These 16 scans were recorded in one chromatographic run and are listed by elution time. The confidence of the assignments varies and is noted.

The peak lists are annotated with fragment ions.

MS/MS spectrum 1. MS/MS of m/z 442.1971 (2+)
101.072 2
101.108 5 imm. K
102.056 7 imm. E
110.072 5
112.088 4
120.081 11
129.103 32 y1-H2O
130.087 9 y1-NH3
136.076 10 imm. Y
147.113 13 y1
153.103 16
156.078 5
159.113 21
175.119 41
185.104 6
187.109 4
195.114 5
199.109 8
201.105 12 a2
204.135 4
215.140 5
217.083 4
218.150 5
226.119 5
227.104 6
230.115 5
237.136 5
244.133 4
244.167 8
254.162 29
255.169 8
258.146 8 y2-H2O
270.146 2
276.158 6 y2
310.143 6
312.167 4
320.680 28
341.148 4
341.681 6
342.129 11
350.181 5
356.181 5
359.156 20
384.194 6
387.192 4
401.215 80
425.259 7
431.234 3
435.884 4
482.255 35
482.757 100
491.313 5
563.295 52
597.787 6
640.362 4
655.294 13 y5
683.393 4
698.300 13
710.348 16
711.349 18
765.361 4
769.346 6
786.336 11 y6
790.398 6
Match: PMTYDEK, uncertain; PMSYEEK, outside chance
Neutral mass: 882.380 Da

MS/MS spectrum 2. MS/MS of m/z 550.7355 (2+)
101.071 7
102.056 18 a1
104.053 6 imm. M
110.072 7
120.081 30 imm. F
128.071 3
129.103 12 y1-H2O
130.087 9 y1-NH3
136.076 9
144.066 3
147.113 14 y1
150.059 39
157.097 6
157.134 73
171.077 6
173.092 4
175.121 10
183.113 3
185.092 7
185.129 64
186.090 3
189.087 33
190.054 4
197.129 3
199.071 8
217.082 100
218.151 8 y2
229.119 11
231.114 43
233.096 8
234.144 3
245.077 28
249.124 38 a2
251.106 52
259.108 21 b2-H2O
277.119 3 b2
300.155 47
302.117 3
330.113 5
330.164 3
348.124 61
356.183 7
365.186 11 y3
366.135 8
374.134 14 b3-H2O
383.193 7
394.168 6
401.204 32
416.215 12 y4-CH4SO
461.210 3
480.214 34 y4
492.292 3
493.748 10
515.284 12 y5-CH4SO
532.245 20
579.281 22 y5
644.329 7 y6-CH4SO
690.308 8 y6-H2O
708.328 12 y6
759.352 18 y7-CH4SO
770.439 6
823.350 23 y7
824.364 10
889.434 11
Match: EFDEVDM(ox)AK at M+1, secure
Chemical formula: C46H70N10O19S
Calculated mass: 1098.4539 Da
Bond coverage: 7 of 8
Neutral mass: 1099.456 Da (M+1 peak)
Order not shown by the fragments: E1-F2

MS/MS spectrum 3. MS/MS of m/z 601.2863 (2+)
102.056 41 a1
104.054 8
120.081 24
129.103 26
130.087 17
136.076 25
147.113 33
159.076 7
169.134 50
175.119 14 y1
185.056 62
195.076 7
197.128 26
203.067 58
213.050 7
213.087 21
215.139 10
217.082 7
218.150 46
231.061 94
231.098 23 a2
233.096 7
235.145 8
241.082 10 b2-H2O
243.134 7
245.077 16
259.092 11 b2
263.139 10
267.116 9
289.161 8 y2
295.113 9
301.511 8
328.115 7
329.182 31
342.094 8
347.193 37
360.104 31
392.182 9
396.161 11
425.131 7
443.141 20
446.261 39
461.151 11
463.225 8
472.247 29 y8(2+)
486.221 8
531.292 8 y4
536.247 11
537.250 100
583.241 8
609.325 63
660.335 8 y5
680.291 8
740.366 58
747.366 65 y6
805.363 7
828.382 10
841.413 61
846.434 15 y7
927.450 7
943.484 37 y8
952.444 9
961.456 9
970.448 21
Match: EEPVSEIQ(deam)NR, favoured; EEPVSEIQN(deam)R, outside chance
Neutral mass: 1200.558 Da

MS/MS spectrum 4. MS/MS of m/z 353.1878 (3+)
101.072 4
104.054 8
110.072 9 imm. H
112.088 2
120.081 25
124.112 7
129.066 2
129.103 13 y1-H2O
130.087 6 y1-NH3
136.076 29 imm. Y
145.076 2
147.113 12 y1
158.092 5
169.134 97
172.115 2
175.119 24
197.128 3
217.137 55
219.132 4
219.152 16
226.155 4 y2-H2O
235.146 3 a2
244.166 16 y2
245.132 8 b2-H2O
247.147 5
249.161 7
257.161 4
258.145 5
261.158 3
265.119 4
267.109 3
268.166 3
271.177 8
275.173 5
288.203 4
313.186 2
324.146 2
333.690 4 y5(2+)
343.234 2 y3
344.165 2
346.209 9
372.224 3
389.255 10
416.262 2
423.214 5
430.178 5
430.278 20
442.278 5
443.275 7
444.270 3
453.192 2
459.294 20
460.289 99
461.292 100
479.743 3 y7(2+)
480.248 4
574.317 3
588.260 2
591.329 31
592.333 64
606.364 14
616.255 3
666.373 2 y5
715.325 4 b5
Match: VYEHWVPK, probable
Chemical formula: C52H72N12O12
Calculated mass: 1056.5393 Da
Bond coverage: 5 of 7
Neutral mass: 1056.542 Da
Order not shown by the fragments: Y2-E3, H4-W5

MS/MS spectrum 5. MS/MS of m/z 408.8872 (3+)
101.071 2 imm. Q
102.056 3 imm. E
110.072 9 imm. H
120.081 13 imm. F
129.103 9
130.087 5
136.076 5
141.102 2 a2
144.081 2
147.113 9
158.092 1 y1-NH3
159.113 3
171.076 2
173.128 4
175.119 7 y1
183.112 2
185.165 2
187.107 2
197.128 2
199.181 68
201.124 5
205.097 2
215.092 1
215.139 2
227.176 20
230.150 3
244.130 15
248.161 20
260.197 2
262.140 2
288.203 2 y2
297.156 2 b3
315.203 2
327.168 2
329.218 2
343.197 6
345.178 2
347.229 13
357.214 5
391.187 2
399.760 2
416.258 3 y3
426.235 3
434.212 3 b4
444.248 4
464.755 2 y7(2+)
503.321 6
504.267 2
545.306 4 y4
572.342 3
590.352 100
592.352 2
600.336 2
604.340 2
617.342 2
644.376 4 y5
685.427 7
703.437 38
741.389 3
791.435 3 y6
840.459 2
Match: PAQHFVEQLR, probable
Chemical formula: C55H85N17O15
Calculated mass: 1223.6411 Da
Bond coverage: 7 of 9
Protein: protein-serine/threonine phosphatase (SSH2, A0A8V1ANF4)
Neutral mass: 1223.640 Da
Order not shown by the fragments: P1-Q3

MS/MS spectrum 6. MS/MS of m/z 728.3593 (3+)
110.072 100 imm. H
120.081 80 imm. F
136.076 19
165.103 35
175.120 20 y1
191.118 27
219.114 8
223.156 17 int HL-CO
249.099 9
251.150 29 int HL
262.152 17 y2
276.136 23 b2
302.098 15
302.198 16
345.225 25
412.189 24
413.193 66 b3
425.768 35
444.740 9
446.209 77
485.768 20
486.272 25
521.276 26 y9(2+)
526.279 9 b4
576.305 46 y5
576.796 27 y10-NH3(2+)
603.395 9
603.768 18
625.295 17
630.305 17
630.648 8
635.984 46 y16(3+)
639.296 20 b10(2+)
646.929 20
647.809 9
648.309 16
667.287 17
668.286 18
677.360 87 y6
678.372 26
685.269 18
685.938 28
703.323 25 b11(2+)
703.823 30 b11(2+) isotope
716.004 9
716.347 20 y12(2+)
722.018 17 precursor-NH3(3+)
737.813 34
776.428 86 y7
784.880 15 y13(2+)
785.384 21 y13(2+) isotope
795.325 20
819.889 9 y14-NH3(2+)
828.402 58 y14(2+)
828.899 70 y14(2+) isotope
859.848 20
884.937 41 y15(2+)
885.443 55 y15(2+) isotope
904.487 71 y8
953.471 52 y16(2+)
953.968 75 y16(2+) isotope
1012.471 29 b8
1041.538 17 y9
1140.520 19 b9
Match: FQHLSHFDQHQVTSQVSR at M+2, secure
Chemical formula: C95H141N31O29
Calculated mass: 2180.0511 Da
Bond coverage: 13 of 17
Neutral mass: 2182.056 Da (M+2 peak)
Order not shown by the fragments: F1-Q2, F7-D8, S14-V16

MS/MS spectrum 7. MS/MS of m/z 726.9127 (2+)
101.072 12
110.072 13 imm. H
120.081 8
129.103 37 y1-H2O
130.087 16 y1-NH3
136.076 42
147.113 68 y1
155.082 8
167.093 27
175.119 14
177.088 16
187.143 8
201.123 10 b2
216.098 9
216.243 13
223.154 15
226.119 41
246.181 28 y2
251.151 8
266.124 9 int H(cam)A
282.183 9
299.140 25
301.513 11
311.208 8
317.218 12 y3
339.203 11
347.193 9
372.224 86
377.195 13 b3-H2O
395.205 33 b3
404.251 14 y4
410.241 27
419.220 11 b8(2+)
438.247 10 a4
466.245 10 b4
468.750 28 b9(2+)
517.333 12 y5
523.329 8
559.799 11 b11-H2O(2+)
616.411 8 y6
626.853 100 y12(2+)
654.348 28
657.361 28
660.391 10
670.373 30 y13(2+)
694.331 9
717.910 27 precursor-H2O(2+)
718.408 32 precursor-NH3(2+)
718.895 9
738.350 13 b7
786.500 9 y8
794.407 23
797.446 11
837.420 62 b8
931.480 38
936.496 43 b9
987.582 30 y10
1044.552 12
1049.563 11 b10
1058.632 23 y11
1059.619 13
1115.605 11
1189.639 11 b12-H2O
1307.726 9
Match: LSH(cam)ANSAVVLSAVK, probable
Chemical formula: C63H109N19O20
Calculated mass: 1451.8096 Da
Bond coverage: 12 of 13
Neutral mass: 1451.811 Da
Order not shown by the fragments: N5-S6

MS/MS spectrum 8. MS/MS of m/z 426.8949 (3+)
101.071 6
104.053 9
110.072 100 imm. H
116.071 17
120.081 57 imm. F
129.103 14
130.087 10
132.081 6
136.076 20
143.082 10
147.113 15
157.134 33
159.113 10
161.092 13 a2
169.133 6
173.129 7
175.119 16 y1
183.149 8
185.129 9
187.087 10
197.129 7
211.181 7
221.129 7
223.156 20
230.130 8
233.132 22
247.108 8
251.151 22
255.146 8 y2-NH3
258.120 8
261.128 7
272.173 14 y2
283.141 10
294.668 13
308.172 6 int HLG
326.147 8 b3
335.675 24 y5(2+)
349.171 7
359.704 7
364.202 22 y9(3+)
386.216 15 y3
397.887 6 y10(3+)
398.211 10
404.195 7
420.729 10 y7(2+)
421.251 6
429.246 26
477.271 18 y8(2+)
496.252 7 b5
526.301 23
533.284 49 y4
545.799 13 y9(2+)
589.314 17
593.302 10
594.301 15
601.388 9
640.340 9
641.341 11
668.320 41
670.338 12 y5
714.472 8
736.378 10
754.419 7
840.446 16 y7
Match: STHLGLHFNPR, secure
Chemical formula: C57H87N19O15
Calculated mass: 1277.6629 Da
Bond coverage: 10 of 10
Neutral mass: 1277.663 Da
Order not shown by the fragments: none

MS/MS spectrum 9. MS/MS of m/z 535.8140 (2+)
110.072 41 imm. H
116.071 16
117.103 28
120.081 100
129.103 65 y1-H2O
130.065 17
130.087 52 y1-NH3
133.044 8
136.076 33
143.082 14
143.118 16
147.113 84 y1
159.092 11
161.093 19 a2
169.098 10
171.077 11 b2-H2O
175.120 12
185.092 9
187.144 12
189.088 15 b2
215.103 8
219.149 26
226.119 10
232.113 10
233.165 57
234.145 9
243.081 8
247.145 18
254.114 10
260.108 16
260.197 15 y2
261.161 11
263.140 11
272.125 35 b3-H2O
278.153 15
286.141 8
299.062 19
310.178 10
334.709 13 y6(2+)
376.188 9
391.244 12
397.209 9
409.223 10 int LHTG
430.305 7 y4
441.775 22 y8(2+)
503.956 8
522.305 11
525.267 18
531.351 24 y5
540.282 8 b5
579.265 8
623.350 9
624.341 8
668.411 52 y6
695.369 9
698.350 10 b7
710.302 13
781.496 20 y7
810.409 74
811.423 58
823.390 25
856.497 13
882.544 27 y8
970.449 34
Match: STTLHTGLIK, secure
Chemical formula: C47H83N13O15
Calculated mass: 1069.6132 Da
Bond coverage: 8 of 9
Neutral mass: 1069.613 Da
Order not shown by the fragments: S1-T2

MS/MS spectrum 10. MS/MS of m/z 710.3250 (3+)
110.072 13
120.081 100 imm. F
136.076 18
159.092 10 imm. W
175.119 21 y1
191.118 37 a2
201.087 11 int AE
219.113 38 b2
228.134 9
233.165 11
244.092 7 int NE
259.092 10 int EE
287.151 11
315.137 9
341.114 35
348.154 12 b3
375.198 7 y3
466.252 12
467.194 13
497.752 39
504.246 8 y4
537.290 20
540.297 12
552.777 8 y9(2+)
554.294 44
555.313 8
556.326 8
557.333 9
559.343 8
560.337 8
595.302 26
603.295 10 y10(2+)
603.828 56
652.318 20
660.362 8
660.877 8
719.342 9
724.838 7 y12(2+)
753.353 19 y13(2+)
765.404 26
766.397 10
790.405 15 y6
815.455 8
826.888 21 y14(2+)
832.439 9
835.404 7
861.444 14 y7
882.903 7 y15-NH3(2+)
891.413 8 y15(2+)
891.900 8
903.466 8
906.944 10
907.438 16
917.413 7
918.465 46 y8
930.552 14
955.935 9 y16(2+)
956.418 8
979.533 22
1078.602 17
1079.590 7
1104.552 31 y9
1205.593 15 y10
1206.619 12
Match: FAEEFGNETWGATK(cam)EAER, favoured
Neutral mass: 2127.953 Da

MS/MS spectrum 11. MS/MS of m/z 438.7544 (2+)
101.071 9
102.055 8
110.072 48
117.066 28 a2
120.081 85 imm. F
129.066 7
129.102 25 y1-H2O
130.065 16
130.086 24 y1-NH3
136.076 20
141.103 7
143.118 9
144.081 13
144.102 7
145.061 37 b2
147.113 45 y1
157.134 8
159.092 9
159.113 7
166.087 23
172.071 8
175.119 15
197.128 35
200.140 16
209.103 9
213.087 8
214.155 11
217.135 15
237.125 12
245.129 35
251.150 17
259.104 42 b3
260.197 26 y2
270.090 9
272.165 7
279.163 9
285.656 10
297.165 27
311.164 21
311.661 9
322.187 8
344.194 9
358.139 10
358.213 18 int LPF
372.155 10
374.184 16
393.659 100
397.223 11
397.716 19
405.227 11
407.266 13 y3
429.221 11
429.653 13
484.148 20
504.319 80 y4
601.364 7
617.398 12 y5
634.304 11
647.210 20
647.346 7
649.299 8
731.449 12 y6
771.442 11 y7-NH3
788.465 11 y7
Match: SGNLPFLK at M+1, secure
Chemical formula: C41H66N10O11
Calculated mass: 874.4913 Da
Bond coverage: 7 of 7
Neutral mass: 875.494 Da (M+1 peak)
Order not shown by the fragments: none

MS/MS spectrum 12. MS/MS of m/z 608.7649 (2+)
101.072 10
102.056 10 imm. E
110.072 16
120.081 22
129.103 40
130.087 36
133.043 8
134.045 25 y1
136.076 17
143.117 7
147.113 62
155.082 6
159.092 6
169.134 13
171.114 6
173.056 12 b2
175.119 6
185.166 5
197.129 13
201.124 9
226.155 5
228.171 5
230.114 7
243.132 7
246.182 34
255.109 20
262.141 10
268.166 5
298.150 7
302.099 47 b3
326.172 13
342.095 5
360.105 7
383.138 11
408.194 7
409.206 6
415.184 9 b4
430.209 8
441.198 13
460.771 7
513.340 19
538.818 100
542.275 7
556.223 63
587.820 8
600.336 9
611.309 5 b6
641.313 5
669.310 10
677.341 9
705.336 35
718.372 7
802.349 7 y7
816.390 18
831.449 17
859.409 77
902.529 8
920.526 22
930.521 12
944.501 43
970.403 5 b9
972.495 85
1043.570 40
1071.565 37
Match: DGELPVEDDID, favoured
Neutral mass: 1215.515 Da

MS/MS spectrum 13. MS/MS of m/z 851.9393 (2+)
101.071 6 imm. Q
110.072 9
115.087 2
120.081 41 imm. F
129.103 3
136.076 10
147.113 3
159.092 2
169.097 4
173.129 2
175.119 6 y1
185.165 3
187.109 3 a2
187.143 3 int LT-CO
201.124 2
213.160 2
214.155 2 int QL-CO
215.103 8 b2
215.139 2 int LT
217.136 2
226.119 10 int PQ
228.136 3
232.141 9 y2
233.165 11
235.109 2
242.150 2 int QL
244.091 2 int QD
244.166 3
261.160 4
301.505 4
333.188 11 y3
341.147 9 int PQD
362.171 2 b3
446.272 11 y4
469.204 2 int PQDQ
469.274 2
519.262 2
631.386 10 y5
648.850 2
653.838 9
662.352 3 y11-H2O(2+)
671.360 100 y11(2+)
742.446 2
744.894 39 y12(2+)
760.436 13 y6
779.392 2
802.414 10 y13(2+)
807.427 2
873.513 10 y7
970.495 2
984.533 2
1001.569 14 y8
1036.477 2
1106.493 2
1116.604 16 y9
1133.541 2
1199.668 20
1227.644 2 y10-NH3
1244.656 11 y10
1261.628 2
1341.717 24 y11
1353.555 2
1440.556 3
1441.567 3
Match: VDFPQDQLEK(cam)LTGR, favoured
Neutral mass: 1701.864 Da

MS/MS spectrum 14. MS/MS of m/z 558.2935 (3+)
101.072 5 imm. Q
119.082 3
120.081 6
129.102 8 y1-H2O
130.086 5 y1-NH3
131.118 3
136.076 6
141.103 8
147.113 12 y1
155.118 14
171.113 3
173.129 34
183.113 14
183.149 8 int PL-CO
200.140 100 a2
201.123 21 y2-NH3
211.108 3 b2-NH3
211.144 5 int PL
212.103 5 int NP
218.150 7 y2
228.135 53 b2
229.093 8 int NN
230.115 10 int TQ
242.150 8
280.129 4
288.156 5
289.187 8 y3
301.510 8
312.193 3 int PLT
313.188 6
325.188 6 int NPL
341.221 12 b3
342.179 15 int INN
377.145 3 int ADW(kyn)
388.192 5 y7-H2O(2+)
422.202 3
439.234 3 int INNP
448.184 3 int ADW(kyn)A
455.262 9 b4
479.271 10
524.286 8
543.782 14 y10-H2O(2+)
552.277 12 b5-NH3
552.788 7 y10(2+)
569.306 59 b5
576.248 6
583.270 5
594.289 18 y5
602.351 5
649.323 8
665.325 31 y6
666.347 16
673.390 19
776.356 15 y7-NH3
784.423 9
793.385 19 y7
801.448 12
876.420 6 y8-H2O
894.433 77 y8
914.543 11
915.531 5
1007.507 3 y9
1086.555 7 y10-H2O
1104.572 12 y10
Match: NIINNPLTQADW(kyn)AAK, probable
Chemical formula: C73H117N21O24
Calculated mass: 1671.8580 Da
Bond coverage: 12 of 14
Protein: Myosin-9 (MYH9, P14105)
Neutral mass: 1671.859 Da
Order not shown by the fragments: N1-I2, D11-W12

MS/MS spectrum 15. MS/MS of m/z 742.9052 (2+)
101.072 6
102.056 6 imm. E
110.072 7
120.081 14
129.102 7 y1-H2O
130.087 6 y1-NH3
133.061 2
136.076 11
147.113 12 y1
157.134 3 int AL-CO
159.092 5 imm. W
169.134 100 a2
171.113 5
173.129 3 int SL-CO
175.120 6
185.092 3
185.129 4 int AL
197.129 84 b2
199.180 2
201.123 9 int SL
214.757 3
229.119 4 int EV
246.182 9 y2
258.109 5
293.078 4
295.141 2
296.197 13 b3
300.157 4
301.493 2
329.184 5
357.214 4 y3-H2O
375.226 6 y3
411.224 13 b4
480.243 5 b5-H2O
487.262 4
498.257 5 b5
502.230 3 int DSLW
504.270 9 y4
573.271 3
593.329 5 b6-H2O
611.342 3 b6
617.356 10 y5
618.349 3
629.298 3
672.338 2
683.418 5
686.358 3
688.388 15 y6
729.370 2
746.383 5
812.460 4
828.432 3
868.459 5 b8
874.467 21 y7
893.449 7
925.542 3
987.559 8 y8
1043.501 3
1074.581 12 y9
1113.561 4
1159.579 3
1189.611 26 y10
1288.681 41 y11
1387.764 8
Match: PVVDSLWALEEVK, secure
Chemical formula: C69H109N15O21
Calculated mass: 1483.7922 Da
Bond coverage: 11 of 12
Neutral mass: 1483.796 Da
Order not shown by the fragments: P1-V2

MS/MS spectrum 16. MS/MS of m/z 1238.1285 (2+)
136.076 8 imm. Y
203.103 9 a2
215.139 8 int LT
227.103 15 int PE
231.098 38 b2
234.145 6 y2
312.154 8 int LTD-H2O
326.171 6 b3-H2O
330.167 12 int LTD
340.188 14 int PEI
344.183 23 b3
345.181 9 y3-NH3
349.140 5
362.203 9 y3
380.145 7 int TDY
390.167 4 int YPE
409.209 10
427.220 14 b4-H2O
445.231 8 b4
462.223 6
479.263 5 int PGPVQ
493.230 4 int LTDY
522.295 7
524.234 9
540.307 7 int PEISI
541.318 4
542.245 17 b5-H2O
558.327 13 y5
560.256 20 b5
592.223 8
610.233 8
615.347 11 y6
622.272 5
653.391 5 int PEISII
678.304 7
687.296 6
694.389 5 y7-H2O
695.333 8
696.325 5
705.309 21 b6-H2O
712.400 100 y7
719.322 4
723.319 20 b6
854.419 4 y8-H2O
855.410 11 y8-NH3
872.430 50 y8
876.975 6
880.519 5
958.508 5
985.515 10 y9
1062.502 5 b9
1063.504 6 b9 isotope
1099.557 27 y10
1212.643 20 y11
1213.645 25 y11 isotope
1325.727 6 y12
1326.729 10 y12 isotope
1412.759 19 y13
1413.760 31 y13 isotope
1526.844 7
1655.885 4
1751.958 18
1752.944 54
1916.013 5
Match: TELTDYPEISIINIC(cam)PGPVQSK at M+1, secure
Chemical formula: C109H176N26O37S
Calculated mass: 2473.2410 Da
Bond coverage: 16 of 21
Protein: Dehydrogenase/reductase 7 (DHRS7, A0A8V0Z0D4)
Neutral mass: 2474.242 Da (M+1 peak)
Order not shown by the fragments: T1-E2, P7-I9, P18-V19, S21-K22

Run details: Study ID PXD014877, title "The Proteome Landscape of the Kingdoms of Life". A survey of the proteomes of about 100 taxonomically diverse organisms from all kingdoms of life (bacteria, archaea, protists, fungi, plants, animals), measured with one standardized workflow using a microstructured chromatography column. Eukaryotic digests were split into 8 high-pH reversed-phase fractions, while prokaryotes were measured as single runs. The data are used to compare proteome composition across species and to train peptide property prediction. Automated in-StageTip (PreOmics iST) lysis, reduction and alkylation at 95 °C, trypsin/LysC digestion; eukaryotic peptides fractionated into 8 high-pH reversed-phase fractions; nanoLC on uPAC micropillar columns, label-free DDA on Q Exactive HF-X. The enzyme used for digestion was trypsin. MS2 fragmentation method: HCD.